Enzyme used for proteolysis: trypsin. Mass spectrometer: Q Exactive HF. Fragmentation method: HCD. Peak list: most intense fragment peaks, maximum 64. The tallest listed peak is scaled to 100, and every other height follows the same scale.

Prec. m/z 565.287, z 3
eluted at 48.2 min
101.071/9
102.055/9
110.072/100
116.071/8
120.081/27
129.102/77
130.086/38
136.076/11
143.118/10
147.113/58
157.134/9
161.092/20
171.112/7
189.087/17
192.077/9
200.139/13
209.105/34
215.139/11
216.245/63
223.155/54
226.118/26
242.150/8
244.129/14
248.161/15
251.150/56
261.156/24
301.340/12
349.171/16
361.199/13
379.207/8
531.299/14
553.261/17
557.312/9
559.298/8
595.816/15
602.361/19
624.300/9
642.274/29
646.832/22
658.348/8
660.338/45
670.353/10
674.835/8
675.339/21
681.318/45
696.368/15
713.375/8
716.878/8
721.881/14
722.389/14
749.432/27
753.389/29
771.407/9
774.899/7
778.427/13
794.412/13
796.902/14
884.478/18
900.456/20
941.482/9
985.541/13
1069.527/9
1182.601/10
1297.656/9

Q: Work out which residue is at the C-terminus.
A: Lysine, written K.

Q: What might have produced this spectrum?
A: TSNVAREAALGAGFSDK, 0.99

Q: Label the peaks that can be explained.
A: 102.055 E immonium, 120.081 F immonium, 129.102 y(1)-H2O, 130.086 y(1)-NH3, 147.113 y(1), 161.092 a(2), 189.087 b(2), 242.150 int ALG, 244.129 y(2)-H2O, 349.171 y(3), 553.261 y(5), 624.300 y(6), 646.832 y(13)++, 681.318 y(7), 696.368 y(14)++, 753.389 y(15)++, 794.412 y(8), 796.902 y(16)++, 900.456 b(9)

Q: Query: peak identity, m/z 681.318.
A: Identity of m/z 681.318: y(7) - the last 7 residues (GAGFSDK), charge 1+.

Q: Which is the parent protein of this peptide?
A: Trifunctional enzyme subunit beta, mitochondrial (Hadhb, Q99JY0), residues 113 to 129.

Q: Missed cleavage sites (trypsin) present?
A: 1 left uncut: after R6.